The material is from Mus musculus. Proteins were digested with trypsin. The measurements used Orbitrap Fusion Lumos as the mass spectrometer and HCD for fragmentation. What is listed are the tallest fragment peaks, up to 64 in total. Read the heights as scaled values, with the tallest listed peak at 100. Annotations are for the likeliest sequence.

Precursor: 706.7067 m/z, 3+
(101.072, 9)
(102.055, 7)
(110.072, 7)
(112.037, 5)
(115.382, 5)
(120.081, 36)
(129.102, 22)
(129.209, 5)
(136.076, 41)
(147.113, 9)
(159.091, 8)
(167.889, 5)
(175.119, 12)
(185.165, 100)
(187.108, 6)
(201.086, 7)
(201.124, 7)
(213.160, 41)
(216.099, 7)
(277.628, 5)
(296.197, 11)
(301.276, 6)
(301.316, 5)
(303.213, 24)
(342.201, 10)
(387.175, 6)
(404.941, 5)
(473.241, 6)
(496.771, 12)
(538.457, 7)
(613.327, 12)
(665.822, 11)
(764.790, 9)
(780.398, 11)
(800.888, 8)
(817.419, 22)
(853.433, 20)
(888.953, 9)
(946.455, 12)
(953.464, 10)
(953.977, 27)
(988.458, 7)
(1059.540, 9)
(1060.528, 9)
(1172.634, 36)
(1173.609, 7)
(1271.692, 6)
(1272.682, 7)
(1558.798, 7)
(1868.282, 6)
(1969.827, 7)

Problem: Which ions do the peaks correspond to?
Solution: immonium E (102.06) | immonium F (120.08) | y1-H2O (129.10) | y1 (147.11) | a2 (185.17) | EA internal (201.09) | b2 (213.16) | y2 (303.21) | b3 (342.20) | y7 (817.42) | y15++ (853.43) | y16++ (888.95) | y8 (946.46) | y17++ (953.46) | y9 (1059.54) | b11 (1172.63) | y11 (1271.69) | y14 (1558.80)

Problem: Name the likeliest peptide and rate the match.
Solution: IVEAFGTEVLLENGDIDRK
Confidence: high

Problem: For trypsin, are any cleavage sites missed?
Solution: 1 found, after R18.

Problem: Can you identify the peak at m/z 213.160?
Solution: At m/z 213.160: b2, corresponding to the first 2 residues (IV), charge 1+.

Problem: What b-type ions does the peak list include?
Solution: b2, b3 and b11.